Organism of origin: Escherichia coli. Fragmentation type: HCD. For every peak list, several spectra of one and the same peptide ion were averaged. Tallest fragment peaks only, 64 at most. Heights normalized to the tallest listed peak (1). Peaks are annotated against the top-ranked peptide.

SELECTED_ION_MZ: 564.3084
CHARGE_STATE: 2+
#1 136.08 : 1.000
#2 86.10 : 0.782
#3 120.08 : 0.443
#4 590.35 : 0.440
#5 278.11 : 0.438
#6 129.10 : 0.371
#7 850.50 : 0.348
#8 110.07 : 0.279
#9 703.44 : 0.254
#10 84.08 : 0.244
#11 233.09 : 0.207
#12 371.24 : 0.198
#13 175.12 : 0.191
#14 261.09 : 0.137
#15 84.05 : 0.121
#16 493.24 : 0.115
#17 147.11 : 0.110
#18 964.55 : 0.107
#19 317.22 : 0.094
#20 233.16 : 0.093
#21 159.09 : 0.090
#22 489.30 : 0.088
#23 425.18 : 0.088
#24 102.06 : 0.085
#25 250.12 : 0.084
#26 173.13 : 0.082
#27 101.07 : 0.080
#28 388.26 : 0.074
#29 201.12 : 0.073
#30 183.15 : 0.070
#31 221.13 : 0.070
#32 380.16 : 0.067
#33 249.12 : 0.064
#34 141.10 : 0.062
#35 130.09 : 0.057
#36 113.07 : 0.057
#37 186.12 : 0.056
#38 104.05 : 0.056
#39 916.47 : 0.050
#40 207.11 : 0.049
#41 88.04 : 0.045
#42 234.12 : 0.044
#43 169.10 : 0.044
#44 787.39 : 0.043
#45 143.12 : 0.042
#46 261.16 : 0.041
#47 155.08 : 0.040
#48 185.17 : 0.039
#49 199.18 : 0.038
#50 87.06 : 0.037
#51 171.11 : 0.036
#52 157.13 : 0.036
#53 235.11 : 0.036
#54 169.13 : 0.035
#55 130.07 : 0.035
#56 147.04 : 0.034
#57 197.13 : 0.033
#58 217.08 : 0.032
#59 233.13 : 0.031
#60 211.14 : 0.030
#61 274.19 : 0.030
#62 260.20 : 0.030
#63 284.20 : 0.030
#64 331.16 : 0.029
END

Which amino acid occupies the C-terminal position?
Lysine, i.e. K.

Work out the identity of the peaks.
imm(Y) = 136.08; imm(L/I) = 86.10; imm(F) = 120.08; y6 = 590.35; b2 = 278.11; y1-H2O = 129.10; y8 = 850.50; y7 = 703.44; imm(K-NH3) = 84.08; b2-NH3 = 261.09; y1 = 147.11; y9 = 964.55; y3 = 317.22; FI-CO internal = 233.16; y5 = 489.30; b3 = 425.18; a2 = 250.12; y4 = 388.26; y1-NH3 = 130.09; GL-CO internal = 143.12; FI internal = 261.16; imm(N) = 87.06; GL internal = 171.11; y2 = 260.20; TTAG internal = 331.16

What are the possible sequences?
YNFITTAGLK
Match confidence: very strong, 99%

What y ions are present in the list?
y1, y2, y3, y4, y5, y6, y7, y8 and y9.

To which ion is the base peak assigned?
You are looking at imm(Y) at m/z 136.08, which corresponds to the immonium ion of tyrosine.